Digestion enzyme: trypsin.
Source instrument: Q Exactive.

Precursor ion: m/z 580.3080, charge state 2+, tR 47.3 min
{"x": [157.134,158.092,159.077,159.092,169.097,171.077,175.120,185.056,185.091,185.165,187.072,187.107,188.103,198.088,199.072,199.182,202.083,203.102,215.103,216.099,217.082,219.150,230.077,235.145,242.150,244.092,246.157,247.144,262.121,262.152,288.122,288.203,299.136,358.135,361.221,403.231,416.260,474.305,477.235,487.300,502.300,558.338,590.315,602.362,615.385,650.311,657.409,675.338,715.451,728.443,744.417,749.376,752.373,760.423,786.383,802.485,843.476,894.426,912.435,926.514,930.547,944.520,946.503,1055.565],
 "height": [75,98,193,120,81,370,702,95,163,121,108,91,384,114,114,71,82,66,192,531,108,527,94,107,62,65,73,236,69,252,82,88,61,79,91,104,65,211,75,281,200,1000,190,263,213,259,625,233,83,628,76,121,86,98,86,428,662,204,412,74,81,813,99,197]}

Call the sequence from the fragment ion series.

For the precursor at m/z 580.3080 in charge state 2+, the neutral mass is 1158.601 Da.

y-ion series, C-terminus onward, starting at 19.018 (water plus a proton):
y1 175.120: +156.102 = R
y2 262.152: +87.032 = S
y3 361.221: +99.069 = V
y4 474.305: +113.084 = L/I
y5 602.362: +128.057 = Q
y6 715.451: +113.089 = L/I
y7 802.485: +87.034 = S
y8 930.547: +128.062 = Q
What remains between the final y ion and the whole peptide (MH+)? 229.06 = maybe D + N; order not shown

From the N-terminus, the b series, with one proton (1.007) as its origin:
b2 230.077: +229.070 = maybe D + N; order not shown
b3 358.135: +128.058 = Q

Partial sequence: <gap 229.070>QSLQLVSR. I and L are not distinguished.

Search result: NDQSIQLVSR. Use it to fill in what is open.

Gap 229.070 -> ND (229.070)
Peptide mass: 1158.599 Da (calculated).

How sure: 0.99
Matched peaks:
* 158.092 = y1-NH3
* 175.120 = y1
* 202.083 = a2
* 230.077 = b2
* 262.152 = y2
* 358.135 = b3
* 361.221 = y3
* 474.305 = y4
* 602.362 = y5
* 715.451 = y6
* 802.485 = y7
* 930.547 = y8